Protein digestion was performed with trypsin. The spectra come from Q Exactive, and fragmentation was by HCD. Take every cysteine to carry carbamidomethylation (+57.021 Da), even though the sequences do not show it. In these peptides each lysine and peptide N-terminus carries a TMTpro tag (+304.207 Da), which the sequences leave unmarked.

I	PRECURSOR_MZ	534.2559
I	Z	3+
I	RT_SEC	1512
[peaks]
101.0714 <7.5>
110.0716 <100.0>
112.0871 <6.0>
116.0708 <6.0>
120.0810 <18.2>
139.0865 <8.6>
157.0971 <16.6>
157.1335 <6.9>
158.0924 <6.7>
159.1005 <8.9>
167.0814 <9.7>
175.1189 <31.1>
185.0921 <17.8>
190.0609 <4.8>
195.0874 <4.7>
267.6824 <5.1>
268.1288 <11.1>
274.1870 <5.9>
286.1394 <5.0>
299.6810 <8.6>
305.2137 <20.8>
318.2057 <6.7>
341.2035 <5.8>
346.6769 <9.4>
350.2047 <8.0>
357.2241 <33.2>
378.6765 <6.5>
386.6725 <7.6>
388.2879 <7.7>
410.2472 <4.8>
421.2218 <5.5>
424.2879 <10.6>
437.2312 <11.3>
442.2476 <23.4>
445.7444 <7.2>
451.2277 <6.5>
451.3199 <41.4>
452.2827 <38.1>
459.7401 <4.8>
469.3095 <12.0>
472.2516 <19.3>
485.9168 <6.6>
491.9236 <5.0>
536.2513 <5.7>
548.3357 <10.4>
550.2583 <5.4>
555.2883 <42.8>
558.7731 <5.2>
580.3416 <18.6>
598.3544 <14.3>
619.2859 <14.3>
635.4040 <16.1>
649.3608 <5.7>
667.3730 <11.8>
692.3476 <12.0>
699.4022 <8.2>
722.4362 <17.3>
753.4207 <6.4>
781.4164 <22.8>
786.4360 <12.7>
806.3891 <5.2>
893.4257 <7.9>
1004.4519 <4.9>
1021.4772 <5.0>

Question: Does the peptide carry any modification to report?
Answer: Yes, oxidation on M6 and oxidation on M8.

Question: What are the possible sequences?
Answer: FQSNHM(ox)DM(ox)VR (prob. 99%)

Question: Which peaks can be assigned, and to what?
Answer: 101.0714 Imm-Q; 110.0716 Imm-H; 112.0871 Imm-R-NH3; 120.0810 Imm-F; 158.0924 y1-NH3; 175.1189 y1; 274.1870 y2; 305.2137 whole tag; 357.2241 y3-CH4SO; 421.2218 y3; 424.2879 a1; 451.2277 b5-NH3++; 452.2827 b1; 459.7401 b5++; 472.2516 y4-CH4SO; 536.2513 y4; 580.3416 b2; 619.2859 y5-CH4SO; 649.3608 b3-H2O; 667.3730 b3; 753.4207 a4; 781.4164 b4

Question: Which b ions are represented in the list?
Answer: b1, b2, b3, b4 and b5.

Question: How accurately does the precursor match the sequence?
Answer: Calc. m/z 534.2559, error 0.0 ppm.